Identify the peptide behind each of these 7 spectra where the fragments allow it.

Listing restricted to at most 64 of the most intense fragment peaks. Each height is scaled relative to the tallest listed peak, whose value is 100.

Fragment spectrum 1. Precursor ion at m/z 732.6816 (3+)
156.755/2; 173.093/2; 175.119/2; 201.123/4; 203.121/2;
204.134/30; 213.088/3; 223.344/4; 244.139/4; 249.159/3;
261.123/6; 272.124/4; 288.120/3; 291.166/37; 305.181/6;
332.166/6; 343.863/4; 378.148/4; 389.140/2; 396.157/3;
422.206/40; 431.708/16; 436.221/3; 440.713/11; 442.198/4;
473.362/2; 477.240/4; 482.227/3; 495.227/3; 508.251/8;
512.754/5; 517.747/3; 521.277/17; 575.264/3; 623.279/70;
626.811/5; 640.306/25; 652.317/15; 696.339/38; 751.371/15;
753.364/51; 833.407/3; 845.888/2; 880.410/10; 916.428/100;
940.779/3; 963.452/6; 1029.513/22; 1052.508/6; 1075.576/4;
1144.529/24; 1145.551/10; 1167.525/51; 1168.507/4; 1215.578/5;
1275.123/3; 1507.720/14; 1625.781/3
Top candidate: SRYTDKETADIYTMVMSGK, very strong, 99%
Mods: none
Calculated monoisotopic mass: 2195.0239 Da
Protein: Putative [LysW]-aminoadipate/[LysW]-glutamate kinase (argB, A0A060HQX8)
Taxon: Nitrososphaera viennensis
Matched peaks:
* 204.134 = y2
* 291.166 = y3
* 422.206 = y4
* 521.277 = y5
* 652.317 = y6
* 753.364 = y7
* 916.428 = y8
* 1029.513 = y9
* 1144.529 = y10
* 1215.578 = y11
* 244.139 = b2
* 508.251 = b4
* 623.279 = b5
* 751.371 = b6
* 880.410 = b7
* 440.713 = b7^2+
* 1052.508 = b9
* 1167.525 = b10
* 431.708 = b7-18^2+
* 963.452 = b8-18
* 482.227 = b8-18^2+
* 517.747 = b9-18^2+
* 575.264 = b10-18^2+
* 173.093 = int TA
* 288.120 = int TAD
* 332.166 = int TMV
* 378.148 = int YTM-18
* 396.157 = int YTM
* 495.227 = int YTMV

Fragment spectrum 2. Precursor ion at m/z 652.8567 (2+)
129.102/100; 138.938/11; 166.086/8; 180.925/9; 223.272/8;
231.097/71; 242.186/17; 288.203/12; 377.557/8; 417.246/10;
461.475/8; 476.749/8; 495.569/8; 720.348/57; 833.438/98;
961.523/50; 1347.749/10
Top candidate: TEIKLTSDELR, very strong, 99%
Mods: none
Calculated monoisotopic mass: 1303.6983 Da
Protein: Probable transcription termination protein NusA (nusA, A0A060HPV4)
Taxon: Nitrososphaera viennensis
Matched peaks:
* 288.203 = y2
* 417.246 = y3
* 720.348 = y6
* 833.438 = y7
* 961.523 = y8
* 231.097 = b2
* 242.186 = int IK

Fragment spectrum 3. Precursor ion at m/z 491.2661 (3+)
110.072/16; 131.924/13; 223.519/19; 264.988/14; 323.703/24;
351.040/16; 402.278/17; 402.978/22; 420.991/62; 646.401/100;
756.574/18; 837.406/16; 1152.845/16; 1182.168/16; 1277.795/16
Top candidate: C(cam)TQLHSVPFKVR, weak, 60%
Matched peaks:
* 402.278 = y3
* 646.401 = y5
* 323.703 = y5^2+
* 110.072 = immonium H

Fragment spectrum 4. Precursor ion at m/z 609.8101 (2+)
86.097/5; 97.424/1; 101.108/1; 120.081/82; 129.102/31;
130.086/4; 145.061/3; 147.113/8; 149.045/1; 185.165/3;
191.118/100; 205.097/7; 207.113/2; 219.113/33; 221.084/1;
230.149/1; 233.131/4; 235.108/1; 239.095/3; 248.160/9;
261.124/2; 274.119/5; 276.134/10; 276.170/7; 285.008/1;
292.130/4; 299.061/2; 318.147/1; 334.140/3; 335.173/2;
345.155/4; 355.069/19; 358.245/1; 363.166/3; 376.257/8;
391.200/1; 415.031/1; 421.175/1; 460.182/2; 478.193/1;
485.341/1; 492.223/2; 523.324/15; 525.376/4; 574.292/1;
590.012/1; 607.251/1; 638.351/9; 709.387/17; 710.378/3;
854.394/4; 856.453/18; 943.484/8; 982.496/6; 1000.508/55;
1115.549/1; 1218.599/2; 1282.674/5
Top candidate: AFGSFADFKTK, very strong, 99%
Mods: none
Calculated monoisotopic mass: 1217.6081 Da
Protein: Superoxide dismutase (sodA, A0A060HP82)
Taxon: Nitrososphaera viennensis
Matched peaks:
* 147.113 = y1
* 248.160 = y2
* 376.257 = y3
* 523.324 = y4
* 638.351 = y5
* 709.387 = y6
* 856.453 = y7
* 943.484 = y8
* 1000.508 = y9
* 574.292 = y10^2+
* 219.113 = b2
* 276.134 = b3
* 363.166 = b4
* 129.102 = y1-18
* 130.086 = y1-17
* 230.149 = y2-18
* 358.245 = y3-18
* 982.496 = y9-18
* 345.155 = b4-18
* 492.223 = b5-18
* 191.118 = a2
* 335.173 = a4
* 145.061 = int GS
* 205.097 = int FG
* 207.113 = int SF-28
* 235.108 = int SF
* 274.119 = int FGS-18
* 276.170 = int FK
* 292.130 = int FGS
* 334.140 = int FAD
* 391.200 = int DFK
* 421.175 = int SFAD
* 101.108 = immonium K
* 120.081 = immonium F

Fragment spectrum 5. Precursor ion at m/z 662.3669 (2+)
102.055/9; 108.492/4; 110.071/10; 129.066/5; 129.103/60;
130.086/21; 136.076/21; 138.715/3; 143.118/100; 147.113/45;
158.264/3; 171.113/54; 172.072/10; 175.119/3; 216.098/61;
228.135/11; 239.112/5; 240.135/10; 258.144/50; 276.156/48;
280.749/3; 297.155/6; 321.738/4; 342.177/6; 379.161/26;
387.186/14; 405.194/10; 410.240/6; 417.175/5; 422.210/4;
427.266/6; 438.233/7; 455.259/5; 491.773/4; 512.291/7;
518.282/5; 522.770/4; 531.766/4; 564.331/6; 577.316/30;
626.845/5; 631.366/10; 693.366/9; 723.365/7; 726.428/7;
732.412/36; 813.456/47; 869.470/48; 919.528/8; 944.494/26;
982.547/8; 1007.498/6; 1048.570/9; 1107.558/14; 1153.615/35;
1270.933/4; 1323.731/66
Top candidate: AVGNLHTLLEEK, very strong, 99%
Mods: none
Calculated monoisotopic mass: 1322.7194 Da
Protein: TATA-box-binding protein (tbp, A0A060HKL2)
Taxon: Nitrososphaera viennensis
Matched peaks:
* 147.113 = y1
* 276.156 = y2
* 405.194 = y3
* 518.282 = y4
* 631.366 = y5
* 732.412 = y6
* 869.470 = y7
* 982.547 = y8
* 491.773 = y8^2+
* 1153.615 = y10
* 577.316 = y10^2+
* 626.845 = y11^2+
* 171.113 = b2
* 228.135 = b3
* 342.177 = b4
* 455.259 = b5
* 693.366 = b7
* 919.528 = b9
* 1048.570 = b10
* 129.103 = y1-18
* 130.086 = y1-17
* 258.144 = y2-18
* 387.186 = y3-18
* 438.233 = b5-17
* 143.118 = a2
* 427.266 = a5
* 1323.731 = precursor
* 172.072 = int GN
* 239.112 = int HT
* 422.210 = int GNLH
* 102.055 = immonium E
* 110.071 = immonium H

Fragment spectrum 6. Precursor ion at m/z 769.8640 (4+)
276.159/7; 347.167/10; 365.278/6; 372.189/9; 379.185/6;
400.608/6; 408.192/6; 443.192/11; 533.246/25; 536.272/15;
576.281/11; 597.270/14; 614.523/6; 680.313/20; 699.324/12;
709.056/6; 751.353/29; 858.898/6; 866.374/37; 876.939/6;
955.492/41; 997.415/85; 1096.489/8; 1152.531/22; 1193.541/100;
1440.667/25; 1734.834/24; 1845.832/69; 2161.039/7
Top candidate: NADKFYDQAVKAGATATMPVMDAFWGDR, strong, 90%
Mods: none
Calculated monoisotopic mass: 3075.4219 Da
Protein: Putative glyoxalase/bleomycin resistance protein/dioxygenase (NVIE_025150, A0A060HJQ9)
Taxon: Nitrososphaera viennensis
Matched peaks:
* 347.167 = y3
* 533.246 = y4
* 680.313 = y5
* 751.353 = y6
* 866.374 = y7
* 997.415 = y8
* 1096.489 = y9
* 1193.541 = y10
* 597.270 = y10^2+
* 576.281 = b5
* 1152.531 = b10
* 876.939 = b17^2+
* 1734.834 = b17-18
* 443.192 = int PVMD

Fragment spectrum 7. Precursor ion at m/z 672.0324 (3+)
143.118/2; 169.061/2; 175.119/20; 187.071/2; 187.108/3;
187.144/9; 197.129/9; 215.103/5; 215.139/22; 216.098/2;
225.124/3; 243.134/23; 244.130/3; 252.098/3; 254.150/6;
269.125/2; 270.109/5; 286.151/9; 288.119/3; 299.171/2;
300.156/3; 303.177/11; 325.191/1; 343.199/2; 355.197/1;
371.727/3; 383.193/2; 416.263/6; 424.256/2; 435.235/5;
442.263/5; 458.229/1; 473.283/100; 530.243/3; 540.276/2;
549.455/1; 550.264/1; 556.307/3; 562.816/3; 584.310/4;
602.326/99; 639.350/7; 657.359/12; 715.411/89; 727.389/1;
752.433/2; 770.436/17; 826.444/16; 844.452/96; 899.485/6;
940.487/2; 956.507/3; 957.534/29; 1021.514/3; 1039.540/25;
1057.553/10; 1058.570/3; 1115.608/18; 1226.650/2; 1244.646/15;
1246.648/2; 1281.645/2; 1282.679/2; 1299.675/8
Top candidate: VDKVNTIEGTLEIEGIQR, very strong, 99%
Mods: none
Calculated monoisotopic mass: 2013.0742 Da
Protein: Large ribosomal subunit protein uL24 (rpl24p, A0A060HGH2)
Taxon: Nitrososphaera viennensis
Matched peaks:
* 175.119 = y1
* 303.177 = y2
* 416.263 = y3
* 473.283 = y4
* 602.326 = y5
* 715.411 = y6
* 844.452 = y7
* 957.534 = y8
* 1058.570 = y9
* 1115.608 = y10
* 1244.646 = y11
* 215.103 = b2
* 343.199 = b3
* 442.263 = b4
* 556.307 = b5
* 657.359 = b6
* 770.436 = b7
* 899.485 = b8
* 956.507 = b9
* 1057.553 = b10
* 1299.675 = b12
* 286.151 = y2-17
* 584.310 = y5-18
* 826.444 = y7-18
* 1226.650 = y11-18
* 325.191 = b3-18
* 424.256 = b4-18
* 639.350 = b6-18
* 752.433 = b7-18
* 1039.540 = b10-18
* 187.108 = a2
* 169.061 = int EG-18
* 187.071 = int EG
* 187.144 = int TI-28
* 197.129 = int TI-18
* 215.139 = int TI
* 216.098 = int NT
* 225.124 = int IE-18
* 243.134 = int IE
* 244.130 = int DK
* 270.109 = int EGT-18
* 288.119 = int EGT
* 299.171 = int GIQ
* 300.156 = int IEG

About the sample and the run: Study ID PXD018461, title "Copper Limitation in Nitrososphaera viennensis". Organism: Nitrososphaera viennensis EN76. Cleavage enzyme: trypsin. The spectra were recorded on Q Exactive Plus. Fragments with a clear isotope pattern were recalculated as singly charged ions.